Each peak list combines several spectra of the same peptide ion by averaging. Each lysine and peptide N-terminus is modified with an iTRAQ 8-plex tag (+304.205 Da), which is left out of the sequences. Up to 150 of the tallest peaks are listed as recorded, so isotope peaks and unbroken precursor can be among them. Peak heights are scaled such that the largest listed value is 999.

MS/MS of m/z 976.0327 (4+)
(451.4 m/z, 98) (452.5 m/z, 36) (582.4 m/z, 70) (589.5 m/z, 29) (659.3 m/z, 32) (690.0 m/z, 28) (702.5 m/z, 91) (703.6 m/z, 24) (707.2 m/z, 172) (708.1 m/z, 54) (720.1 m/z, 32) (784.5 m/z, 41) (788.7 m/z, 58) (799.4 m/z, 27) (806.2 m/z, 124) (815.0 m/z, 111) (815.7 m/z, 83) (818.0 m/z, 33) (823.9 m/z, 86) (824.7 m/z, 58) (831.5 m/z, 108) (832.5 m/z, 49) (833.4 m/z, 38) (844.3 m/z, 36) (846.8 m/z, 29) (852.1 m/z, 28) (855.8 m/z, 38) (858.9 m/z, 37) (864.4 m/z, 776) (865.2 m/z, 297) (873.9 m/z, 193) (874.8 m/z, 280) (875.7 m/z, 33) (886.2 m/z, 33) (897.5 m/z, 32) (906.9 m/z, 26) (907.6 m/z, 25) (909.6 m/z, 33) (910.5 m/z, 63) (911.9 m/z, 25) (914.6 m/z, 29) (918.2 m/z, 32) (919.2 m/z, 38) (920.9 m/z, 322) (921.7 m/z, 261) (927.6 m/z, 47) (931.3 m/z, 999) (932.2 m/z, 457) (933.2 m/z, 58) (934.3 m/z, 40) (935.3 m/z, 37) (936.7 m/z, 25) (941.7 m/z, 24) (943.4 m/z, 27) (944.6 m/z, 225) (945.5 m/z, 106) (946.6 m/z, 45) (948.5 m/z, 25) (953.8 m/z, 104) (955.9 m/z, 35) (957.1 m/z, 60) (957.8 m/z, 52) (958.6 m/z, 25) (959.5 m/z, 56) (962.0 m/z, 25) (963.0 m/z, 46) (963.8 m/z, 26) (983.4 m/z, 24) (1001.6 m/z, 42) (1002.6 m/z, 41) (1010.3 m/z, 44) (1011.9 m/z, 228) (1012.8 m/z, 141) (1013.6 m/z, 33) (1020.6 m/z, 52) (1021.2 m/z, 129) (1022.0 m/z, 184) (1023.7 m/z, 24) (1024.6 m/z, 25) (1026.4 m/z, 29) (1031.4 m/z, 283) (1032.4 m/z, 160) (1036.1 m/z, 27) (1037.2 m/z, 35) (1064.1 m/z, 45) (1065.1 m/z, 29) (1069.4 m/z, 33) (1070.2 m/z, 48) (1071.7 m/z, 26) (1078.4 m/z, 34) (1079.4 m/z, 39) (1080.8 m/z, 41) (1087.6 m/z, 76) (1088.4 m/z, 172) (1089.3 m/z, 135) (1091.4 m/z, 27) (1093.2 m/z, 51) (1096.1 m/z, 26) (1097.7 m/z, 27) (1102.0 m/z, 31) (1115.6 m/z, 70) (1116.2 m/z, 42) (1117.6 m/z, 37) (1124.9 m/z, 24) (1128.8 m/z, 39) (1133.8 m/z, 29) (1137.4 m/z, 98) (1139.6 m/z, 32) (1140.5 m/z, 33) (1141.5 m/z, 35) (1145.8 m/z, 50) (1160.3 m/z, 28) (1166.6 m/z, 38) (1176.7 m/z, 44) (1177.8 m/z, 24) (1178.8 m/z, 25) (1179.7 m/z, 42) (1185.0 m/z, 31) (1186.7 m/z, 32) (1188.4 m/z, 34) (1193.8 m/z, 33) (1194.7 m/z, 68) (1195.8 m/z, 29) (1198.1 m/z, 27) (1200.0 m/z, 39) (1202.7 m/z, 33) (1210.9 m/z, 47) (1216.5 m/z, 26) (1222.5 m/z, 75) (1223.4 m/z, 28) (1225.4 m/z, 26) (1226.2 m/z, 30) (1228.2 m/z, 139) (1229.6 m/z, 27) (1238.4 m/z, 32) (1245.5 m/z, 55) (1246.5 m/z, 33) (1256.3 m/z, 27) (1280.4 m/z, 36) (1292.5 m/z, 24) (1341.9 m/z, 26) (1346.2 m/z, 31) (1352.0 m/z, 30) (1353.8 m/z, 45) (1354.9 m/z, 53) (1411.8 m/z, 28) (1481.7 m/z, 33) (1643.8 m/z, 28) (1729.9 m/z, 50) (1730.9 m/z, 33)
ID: GNILELGPENASQ(+0.98)VILSNPVLNEGALEELMK (45%); GNILELGPEN(+0.98)ASQVILSNPVLNEGALEELMK (40%); GN(+0.98)ILELGPENASQVILSNPVLNEGALEELMK (10%)
Protein match: Ferredoxin-dependent glutamate synthase 1, chloroplastic/mitochondrial (GLU1, Q9ZNZ7)
Species: Arabidopsis thaliana
Interpreted peaks, taking the likeliest candidate: 451.4 y1, 452.5 y1 isotope, 582.4 y2, 589.5 b3, 702.5 b4, 703.6 b4 isotope, 707.2 b11²⁺, 815.0 b13²⁺, 831.5 b5, 832.5 b5 isotope, 864.4 b14²⁺, 873.9 y13²⁺, 920.9 b15²⁺, 931.3 y14²⁺, 944.6 b6, 945.5 b6 isotope, 953.8 y5, 1001.6 b7, 1021.2 b17²⁺, 1022.0 y16-H2O²⁺, 1031.4 y16²⁺, 1137.4 y18²⁺, 1194.7 y8, 1195.8 y8 isotope, 1341.9 b10

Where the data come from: The sample derives from Arabidopsis thaliana. Fragmentation: CID. Fragment masses are of low resolution, good to about 0.5 m/z.